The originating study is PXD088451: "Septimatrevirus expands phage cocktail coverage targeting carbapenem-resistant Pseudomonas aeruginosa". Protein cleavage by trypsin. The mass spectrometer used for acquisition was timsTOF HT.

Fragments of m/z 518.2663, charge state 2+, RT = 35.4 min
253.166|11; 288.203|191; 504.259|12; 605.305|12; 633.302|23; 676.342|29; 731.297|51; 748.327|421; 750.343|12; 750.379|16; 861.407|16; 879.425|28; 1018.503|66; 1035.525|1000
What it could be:
1) REFAEDIR 0.99
Elemental formula: C44H70N14O15; Mass error: +3.4 ppm; Bond coverage: 6 of 7; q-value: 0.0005
Fragment annotation:
y2: 288.203
b4: 504.259
a5: 605.305
b5: 633.302
b6-NH3: 731.297
b6: 748.327
y6: 750.379
b7: 861.407
y7: 879.425
prec: 1035.525